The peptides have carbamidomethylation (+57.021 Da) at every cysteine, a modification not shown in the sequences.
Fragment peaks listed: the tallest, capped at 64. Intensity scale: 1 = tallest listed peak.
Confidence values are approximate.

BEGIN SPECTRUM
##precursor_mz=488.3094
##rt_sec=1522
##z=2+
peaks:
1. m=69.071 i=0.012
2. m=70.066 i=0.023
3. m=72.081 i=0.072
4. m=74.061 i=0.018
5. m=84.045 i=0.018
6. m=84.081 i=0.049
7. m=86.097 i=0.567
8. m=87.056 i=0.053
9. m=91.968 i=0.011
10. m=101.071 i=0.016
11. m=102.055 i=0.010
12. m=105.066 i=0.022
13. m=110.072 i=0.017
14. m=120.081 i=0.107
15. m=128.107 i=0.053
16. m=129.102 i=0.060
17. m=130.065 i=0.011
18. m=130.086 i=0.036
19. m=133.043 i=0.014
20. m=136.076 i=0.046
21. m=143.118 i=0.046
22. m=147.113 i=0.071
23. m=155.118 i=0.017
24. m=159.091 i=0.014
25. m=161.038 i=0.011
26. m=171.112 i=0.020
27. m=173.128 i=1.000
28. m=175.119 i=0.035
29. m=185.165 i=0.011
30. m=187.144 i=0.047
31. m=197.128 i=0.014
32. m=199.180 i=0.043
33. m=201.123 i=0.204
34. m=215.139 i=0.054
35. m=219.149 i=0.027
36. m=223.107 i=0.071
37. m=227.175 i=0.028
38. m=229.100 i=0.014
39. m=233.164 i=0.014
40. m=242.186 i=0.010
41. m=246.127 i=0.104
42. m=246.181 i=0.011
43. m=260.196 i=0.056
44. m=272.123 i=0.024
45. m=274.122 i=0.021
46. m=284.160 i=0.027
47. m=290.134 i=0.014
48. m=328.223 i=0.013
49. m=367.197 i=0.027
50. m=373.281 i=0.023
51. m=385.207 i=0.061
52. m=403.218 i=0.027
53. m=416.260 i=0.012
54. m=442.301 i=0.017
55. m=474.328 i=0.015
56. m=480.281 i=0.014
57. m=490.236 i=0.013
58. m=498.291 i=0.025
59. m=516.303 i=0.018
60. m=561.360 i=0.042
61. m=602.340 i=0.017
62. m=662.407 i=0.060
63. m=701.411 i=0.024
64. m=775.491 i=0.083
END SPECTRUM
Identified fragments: 147.113 is y1, 260.196 is y2, 373.281 is y3, 474.328 is y4, 561.360 is y5, 662.407 is y6, 775.491 is y7, 201.123 is b2, 129.102 is y1-H2O, 130.086 is y1-NH3, 242.186 is y2-H2O, 173.128 is a2, 187.144 is int LT-CO, 197.128 is int LT-H2O, 199.180 is int IL-CO, 215.139 is int LT, 227.175 is int IL, 272.123 is int TST-H2O, 290.134 is int TST, 328.223 is int ILT, 403.218 is int LTST, 74.061 is immonium T, 84.081 is immonium K-NH3, 86.097 is immonium L/I
Possible identities:
1. SILTSTILK, probability 99%
Modified residues: none; Molecular formula: C44H82N10O14; Calculated mass: 974.6012 Da; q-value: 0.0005; Precursor neutral mass: 974.604 Da

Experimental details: Digest: trypsin. MS2 spectra: HCD, acquired on Q Exactive.